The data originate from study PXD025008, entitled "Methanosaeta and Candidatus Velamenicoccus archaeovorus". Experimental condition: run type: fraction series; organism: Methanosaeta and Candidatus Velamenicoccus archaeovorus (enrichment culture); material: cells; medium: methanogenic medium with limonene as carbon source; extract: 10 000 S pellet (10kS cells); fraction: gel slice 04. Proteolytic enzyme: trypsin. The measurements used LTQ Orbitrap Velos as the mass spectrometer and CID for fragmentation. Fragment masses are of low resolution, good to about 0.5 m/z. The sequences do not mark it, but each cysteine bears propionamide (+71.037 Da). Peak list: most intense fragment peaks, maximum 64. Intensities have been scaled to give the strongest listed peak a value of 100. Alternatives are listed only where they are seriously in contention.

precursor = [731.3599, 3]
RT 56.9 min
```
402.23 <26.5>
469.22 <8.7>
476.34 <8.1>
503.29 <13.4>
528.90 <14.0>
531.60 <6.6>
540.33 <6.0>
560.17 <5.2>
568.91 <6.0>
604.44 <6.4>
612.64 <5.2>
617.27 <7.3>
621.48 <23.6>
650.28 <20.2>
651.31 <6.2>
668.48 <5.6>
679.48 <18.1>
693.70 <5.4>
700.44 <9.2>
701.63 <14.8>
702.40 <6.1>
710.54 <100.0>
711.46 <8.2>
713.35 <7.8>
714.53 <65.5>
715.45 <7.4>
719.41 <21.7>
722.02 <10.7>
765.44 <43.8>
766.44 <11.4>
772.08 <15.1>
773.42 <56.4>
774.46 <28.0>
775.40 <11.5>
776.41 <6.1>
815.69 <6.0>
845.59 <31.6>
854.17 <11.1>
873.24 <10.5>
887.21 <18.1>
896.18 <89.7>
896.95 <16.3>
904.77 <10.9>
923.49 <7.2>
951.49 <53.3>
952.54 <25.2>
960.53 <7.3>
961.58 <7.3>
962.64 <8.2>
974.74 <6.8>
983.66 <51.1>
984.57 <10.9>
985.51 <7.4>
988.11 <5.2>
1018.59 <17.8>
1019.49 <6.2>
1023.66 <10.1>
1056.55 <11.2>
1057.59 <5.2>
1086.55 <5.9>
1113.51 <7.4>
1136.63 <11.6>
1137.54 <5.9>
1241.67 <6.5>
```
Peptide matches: {"GVYKDPLPDAGQWDFTPSAK": "99%"}
PTMs: none
Monoisotopic mass: 2191.0586 Da
Explained intensity: 70%
Bond coverage: 14 of 19
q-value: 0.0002
Measured neutral mass: 2191.058 Da
Order not fixed by the main ion series: G1-V2, Y3-K4, P6-L7, P8-D9, P17-S18
Assignments:
ion	m/z
y4	402.23
y8^2	476.34
y5	503.29
b10^2	528.90
y9^2	540.33
y10^2	568.91
y11^2	604.44
b12^2	621.48
y6	650.28
y6 isotope	651.31
y18^3	679.48
y13^2	710.54
b13^2	714.53
y7	765.44
y7 isotope	766.44
b14^2	772.08
b7	773.42
b7 isotope	774.46
y15^2	815.69
b15^2	845.59
y16^2	873.24
b16^2	896.18
y8	951.49
y8 isotope	952.54
b18^2	988.11
y18^2	1018.59
b19^2	1023.66
b10	1056.55
b10 isotope	1057.59
b11	1113.51
y10	1136.63
y10 isotope	1137.54
b12	1241.67